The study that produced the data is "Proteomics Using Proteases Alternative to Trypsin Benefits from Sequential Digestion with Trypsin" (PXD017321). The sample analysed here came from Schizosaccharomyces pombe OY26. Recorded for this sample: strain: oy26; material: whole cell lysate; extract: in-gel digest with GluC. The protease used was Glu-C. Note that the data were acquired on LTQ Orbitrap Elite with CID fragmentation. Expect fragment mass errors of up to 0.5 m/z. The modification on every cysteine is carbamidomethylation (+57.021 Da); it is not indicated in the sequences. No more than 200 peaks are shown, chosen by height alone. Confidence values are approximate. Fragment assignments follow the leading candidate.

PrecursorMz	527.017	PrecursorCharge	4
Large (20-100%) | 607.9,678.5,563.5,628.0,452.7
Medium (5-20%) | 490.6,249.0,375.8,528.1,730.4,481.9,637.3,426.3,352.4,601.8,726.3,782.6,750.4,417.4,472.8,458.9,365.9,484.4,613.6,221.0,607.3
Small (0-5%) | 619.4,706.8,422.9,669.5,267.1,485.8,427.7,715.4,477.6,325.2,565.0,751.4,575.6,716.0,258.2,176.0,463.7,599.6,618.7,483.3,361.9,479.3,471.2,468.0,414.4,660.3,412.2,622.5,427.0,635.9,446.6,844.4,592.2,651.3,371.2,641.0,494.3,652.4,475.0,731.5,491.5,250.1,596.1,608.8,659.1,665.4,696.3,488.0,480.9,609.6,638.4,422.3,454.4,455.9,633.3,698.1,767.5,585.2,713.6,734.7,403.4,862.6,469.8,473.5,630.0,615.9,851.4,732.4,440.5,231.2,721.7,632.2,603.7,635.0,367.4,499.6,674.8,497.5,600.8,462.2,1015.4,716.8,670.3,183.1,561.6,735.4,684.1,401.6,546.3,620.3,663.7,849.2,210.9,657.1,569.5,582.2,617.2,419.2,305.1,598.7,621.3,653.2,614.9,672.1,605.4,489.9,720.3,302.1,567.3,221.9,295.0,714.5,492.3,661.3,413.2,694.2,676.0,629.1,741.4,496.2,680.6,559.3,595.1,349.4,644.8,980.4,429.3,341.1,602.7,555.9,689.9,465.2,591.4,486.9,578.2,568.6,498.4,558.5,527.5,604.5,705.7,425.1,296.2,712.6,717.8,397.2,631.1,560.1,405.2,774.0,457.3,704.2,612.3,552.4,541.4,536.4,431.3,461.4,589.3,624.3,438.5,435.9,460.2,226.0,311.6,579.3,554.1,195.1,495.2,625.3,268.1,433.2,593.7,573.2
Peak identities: b2-H2O at 249.0 | b2 at 267.1 | y9^3 at 352.4 | b6^2 at 375.8 | b7^2 at 426.3 | y12^3 at 452.7 | b8-H2O^2 at 481.9 | y13^3 or b8^2 at 490.6 | y10^2 at 563.5 | y16-H2O^3 at 607.9 | y11^2 at 628.0 | b5 at 637.3 | b5 13C at 638.4 | y12^2 at 678.5 | y6 at 730.4 | y6 13C at 731.5 | b6 at 750.4 | b6 13C at 751.4
Best hit: EHPCLLTEAPLNPKSNRE (99%)
Modifications: only the fixed ones
Calculated mass: 2104.0371 Da
Share of listed intensity explained: 50%
Bond coverage: 7 of 17
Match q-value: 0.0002
Protein: Actin (act1, P10989)
Protein positions: 100-117
Measured neutral mass: 2104.039 Da